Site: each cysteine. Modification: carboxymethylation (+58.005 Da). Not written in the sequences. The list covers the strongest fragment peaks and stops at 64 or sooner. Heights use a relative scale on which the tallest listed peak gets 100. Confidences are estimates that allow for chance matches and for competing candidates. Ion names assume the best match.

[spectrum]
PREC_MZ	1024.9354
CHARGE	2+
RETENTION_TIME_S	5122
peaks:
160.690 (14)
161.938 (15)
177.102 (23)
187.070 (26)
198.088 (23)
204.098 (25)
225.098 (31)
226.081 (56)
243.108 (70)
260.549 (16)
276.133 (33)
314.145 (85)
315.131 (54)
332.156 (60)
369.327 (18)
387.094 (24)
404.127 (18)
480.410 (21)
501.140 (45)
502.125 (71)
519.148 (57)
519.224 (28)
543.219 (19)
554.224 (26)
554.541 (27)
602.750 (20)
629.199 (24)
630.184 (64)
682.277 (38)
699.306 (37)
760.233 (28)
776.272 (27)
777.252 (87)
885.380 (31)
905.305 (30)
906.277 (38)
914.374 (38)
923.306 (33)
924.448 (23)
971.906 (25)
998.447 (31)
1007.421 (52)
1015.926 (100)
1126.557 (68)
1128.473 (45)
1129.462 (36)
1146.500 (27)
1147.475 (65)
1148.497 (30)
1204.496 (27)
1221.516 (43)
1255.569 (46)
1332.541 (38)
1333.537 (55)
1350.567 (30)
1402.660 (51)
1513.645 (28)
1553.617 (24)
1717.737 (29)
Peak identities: 204.10 (y2); 332.16 (y3); 699.31 (y6); 885.38 (y8); 998.45 (y9); 1126.56 (y10); 1402.66 (y12); 243.11 (b2); 404.13 (b3); 519.15 (b4); 923.31 (b7); 1221.52 (b10); 1350.57 (b11); 1513.65 (b12); 1717.74 (b14); 187.07 (y2-NH3); 314.15 (y3-H2O); 315.13 (y3-NH3); 519.22 (y5-NH3); 682.28 (y6-NH3); 225.10 (b2-H2O); 226.08 (b2-NH3); 387.09 (b3-NH3); 501.14 (b4-H2O); 502.13 (b4-NH3); 629.20 (b5-H2O); 630.18 (b5-NH3); 776.27 (b6-H2O); 777.25 (b6-NH3); 905.31 (b7-H2O); 906.28 (b7-NH3); 1146.50 (b9-H2O); 1147.48 (b9-NH3); 1204.50 (b10-NH3); 602.75 (b10-NH3++); 1332.54 (b11-H2O); 1333.54 (b11-NH3); 1553.62 (b13-NH3); 914.37 (b15-H2O++); 971.91 (b16-NH3++); 1015.93 (precursor-H2O++); 276.13 (internal QF)
Candidate: QNCDQFEKLGEYGFQNA (almost certain)
PTMs: only the fixed ones | Molecular formula: C88H125N23O32S | Monoisotopic mass: 2047.8582 Da | Mass error: -0.9 ppm | Observed mass: 2047.856 Da | Termini: one end was not made by the enzyme

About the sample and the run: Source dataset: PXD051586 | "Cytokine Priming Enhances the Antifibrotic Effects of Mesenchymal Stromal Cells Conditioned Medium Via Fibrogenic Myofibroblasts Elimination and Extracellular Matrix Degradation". The biological source of the sample is Homo sapiens. Conditions of this sample: strain: adipose-derived mesenchymal stromal cells; material: conditioned medium; treatment: none (resting); extract: proteins retained on 3 kDa filter. Protease used: trypsin. Which instrument? Orbitrap Fusion.